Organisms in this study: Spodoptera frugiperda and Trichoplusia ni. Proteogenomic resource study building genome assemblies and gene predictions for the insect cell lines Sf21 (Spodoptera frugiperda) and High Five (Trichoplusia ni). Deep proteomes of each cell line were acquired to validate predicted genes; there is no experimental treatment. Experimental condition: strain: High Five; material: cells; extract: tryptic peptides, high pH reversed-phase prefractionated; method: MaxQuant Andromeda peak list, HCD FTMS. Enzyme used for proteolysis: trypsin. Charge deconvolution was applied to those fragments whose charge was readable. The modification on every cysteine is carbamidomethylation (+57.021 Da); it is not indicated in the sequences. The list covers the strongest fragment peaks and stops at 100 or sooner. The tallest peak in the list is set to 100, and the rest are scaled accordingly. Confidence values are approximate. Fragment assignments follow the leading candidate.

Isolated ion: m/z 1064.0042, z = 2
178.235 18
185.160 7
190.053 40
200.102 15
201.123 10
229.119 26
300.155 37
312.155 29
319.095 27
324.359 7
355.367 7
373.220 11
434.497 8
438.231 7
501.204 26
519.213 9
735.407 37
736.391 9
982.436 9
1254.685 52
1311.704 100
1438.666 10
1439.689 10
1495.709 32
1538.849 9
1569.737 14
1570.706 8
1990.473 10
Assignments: 438.231: y3+; 735.407: y6+; 1438.666: y12+; 1495.709: y13+; 190.053: b1+; 319.095: b2+; 519.213: b4+; 501.204: b4-H2O+
Likeliest peptide: (+42.01)-M(+15.99)EVTLGPNSFEEPSIQYK (strong)
Mods: acetylation on the N-terminus and oxidation on M1; Calculated mass: 2125.9878 Da; Error: +2.8 ppm; Matched intensity: 32%; Backbone bonds with an ion: 7 of 17; Protein match: Nuclear pore complex protein Nup214 (LOC113491935, A0A7E5V9H4); Protein's organism: Trichoplusia ni; Neutral mass: 2125.994 Da